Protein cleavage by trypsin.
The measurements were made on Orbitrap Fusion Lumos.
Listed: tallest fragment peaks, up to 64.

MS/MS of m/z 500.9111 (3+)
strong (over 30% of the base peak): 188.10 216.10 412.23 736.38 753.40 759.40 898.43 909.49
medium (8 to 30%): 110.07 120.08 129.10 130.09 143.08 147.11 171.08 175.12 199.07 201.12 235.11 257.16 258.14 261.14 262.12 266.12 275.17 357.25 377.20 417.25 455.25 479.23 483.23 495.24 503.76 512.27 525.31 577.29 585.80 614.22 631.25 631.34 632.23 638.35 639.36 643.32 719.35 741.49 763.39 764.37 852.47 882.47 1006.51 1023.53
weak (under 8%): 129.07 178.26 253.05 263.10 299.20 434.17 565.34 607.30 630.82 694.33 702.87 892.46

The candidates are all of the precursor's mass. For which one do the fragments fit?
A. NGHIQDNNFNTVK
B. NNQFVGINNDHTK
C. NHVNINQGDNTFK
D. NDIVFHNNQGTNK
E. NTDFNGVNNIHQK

Chosen: E (NTDFNGVNNIHQK). The b and y ion matches total 1 for A, 2 for B, 1 for C, 1 for D and 15 for E.

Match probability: 99%
Fragment ions: 147.11 is y1 +K | 275.17 is y2 +Q | 412.23 is y3 +H | 525.31 is y4 +I | 639.36 is y5 +N | 753.40 is y6 +N | 377.20 is y6^2 | 852.47 is y7 +V | 909.49 is y8 +G | 455.25 is y8^2 | 1023.53 is y9 +N | 512.27 is y9^2 | 585.80 is y10^2 +F | 643.32 is y11^2 +D | 216.10 is b2 +NT | 129.10 is y1-H2O | 130.09 is y1-NH3 | 257.16 is y2-H2O | 258.14 is y2-NH3 | 736.38 is y6-NH3 | 892.46 is y8-NH3 | 1006.51 is y9-NH3 | 503.76 is y9-NH3^2 | 577.29 is y10-NH3^2 | 199.07 is b2-NH3 | 631.25 is b6-H2O | 632.23 is b6-NH3 | 188.10 is a2 | 235.11 is internal-DF-CO | 262.12 is internal-FN | 263.10 is internal-DF | 266.12 is internal-HQ | 434.17 is internal-DFNG | 479.23 is internal-NNIH | 110.07 is imm H | 120.08 is imm F